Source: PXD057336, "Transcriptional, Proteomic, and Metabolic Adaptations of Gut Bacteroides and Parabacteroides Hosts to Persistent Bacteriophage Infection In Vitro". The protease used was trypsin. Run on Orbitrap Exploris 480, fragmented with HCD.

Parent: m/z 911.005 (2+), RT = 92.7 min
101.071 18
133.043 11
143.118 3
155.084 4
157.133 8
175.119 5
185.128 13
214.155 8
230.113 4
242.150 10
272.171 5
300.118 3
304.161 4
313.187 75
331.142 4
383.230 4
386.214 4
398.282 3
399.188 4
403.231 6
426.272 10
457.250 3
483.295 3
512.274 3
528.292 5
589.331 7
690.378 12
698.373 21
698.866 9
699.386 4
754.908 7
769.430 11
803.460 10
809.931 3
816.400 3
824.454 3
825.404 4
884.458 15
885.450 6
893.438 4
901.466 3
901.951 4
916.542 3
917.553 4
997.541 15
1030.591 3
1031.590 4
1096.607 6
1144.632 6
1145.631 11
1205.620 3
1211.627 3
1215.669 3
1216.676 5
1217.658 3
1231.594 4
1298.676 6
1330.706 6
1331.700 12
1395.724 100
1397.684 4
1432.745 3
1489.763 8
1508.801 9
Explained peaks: 1395.724 is y(14); 313.187 is b(3); 698.373 is y(14)++; 101.071 is Imm-Q; 884.458 is y(9); 997.541 is y(10); 185.128 is b(2); 769.430 is y(8); 426.272 is b(4); 242.150 is internal IQ; 1508.801 is y(15); 157.133 is a(2); 214.155 is internal IQ-CO; 754.908 is y(15)++; 1096.607 is y(11); 1298.676 is y(13); 272.171 is y(2); 528.292 is y(5); 175.119 is y(1); 386.214 is y(3); 399.188 is internal PSDV; 809.931 is y(16)-H2O++; 300.118 is internal PSD; 512.274 is internal PSDVI; 824.454 is b(8); 1211.627 is y(12); 457.250 is y(4)
Proposed sequence: AIQLPSDVIDAGLAANPR (confidence 90%)
Mods: none | Matched intensity: 66% | Cleavages seen: 14 of 17 | Observed mass: 1819.995 Da
Likely interfering peptide: GIC(cam)GTDANNLLTSVVER/2 at m/z 909.95, with 304.161 is y(2); 331.142 is b(3); 403.231 is y(3); 589.331 is y(5); 690.378 is y(6); 803.460 is y(7); 916.542 is y(8); 1030.591 is y(9); 1144.632 is y(10); 1215.669 is y(11)